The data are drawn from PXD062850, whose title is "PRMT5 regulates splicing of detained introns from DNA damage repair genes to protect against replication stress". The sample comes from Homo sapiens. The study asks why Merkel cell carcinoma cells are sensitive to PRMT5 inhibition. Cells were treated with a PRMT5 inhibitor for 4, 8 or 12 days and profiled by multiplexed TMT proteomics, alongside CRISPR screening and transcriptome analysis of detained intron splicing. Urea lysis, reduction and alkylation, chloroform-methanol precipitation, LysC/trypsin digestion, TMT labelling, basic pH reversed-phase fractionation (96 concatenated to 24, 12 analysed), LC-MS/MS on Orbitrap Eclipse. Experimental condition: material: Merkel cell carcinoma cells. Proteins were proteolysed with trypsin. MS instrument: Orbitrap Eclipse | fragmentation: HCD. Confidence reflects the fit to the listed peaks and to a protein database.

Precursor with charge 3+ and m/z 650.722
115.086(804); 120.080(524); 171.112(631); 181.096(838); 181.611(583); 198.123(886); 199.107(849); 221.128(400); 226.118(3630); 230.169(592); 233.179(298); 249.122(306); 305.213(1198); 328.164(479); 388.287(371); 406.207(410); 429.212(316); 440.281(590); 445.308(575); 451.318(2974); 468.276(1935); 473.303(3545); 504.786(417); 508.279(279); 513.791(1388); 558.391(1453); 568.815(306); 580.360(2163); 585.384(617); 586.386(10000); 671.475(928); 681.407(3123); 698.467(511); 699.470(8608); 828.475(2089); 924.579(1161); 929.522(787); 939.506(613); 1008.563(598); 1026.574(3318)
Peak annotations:
  120.080 immonium F
  171.112 int PT-CO
  181.096 int PT-H2O
  198.123 int PQ-CO
  199.107 int PT
  221.128 int TF-CO
  226.118 int PQ
  249.122 int TF
  305.213 intact tag
  445.308 a2
  451.318 y1
  473.303 b2
  504.786 y6-H2O(2+)
  513.791 y6(2+)
  558.391 a3
  568.815 y7-H2O(2+)
  580.360 y2
  586.386 b3
  671.475 a4
  681.407 y3
  699.470 b4
  828.475 y4
  924.579 b6
  929.522 y5
  1008.563 y6-H2O
  1026.574 y6
Possible peptides: {"[TMTpro]-PALIPQPTFTEK[TMTpro]": "high"}
Theoretical neutral mass: 1949.1483 Da; Share of listed intensity explained: 86%; Species: Homo sapiens